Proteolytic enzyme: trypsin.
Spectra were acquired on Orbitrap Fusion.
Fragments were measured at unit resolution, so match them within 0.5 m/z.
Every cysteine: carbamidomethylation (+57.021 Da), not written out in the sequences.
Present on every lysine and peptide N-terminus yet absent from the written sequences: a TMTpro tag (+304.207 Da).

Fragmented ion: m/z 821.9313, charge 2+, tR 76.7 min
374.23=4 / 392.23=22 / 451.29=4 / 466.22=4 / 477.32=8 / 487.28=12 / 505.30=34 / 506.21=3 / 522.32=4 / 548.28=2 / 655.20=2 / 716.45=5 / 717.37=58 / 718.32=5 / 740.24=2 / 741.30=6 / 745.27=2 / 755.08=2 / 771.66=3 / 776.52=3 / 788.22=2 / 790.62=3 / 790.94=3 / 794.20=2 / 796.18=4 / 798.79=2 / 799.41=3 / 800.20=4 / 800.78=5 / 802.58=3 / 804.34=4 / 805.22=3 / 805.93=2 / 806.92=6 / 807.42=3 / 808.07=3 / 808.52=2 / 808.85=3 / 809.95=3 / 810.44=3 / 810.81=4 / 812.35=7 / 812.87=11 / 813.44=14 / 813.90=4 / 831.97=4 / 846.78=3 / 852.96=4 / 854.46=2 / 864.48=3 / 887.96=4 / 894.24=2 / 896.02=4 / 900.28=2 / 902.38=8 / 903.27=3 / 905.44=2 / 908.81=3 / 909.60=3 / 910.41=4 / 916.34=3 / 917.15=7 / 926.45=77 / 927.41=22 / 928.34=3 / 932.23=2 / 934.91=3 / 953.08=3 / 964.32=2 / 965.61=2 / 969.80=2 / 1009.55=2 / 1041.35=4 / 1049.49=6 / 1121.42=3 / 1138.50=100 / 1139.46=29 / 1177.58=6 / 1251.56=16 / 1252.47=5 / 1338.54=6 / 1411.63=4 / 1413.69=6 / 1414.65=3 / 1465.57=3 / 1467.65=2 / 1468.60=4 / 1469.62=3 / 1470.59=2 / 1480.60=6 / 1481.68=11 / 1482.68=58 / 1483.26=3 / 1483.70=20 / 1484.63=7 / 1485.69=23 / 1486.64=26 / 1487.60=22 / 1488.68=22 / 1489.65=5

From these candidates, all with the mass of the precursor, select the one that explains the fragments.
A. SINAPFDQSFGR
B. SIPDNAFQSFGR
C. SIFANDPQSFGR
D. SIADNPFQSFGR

B, i.e. SIPDNAFQSFGR. b and y ions with a match: 12 for A, 15 for B, 10 for C and 12 for D.

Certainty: 99%
Interpreted peaks: 392.23 is b1, 466.22 is y4, 477.32 is a2, 487.28 is b2-H2O, 505.30 is b2, 506.21 is b2 isotope, 717.37 is b4, 718.32 is b4 isotope, 741.30 is y6, 812.35 is y7, 812.87 is prec-H2O 2+, 902.38 is b6, 903.27 is b6 isotope, 926.45 is y8, 927.41 is y8 isotope, 1041.35 is y9, 1049.49 is b7, 1138.50 is y10, 1139.46 is y10 isotope, 1177.58 is b8, 1251.56 is y11, 1252.47 is y11 isotope, 1411.63 is b10